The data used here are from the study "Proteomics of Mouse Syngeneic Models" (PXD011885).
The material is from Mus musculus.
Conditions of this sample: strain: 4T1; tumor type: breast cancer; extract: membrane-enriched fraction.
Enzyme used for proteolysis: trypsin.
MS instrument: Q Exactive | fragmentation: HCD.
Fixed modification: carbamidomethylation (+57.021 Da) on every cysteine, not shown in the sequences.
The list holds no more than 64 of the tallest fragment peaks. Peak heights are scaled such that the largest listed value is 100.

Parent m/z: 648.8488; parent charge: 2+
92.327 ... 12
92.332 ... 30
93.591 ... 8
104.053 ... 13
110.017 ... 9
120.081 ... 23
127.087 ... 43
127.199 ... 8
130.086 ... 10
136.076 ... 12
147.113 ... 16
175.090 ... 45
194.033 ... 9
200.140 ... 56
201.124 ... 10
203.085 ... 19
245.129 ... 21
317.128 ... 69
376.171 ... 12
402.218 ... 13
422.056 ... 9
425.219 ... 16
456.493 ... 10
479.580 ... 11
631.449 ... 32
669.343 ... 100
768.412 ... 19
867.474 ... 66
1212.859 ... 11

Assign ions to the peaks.
147.113 [y1 +K], 425.219 [y3 +MF], 669.343 [y5 +PF], 768.412 [y6 +V], 867.474 [y7 +V], 203.085 [b2 +AM], 317.128 [b3 +N], 130.086 [y1-NH3], 175.090 [a2], 245.129 [int PF], 376.171 [int PFM], 104.053 [imm(M)], 120.081 [imm(F)]

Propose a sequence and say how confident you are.
AMNIVVPFMFK (firm)

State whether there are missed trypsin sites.
Zero.

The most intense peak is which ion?
At m/z 669.343 the ion is y5, which denotes the last 5 residues (PFMFK), charge 1+.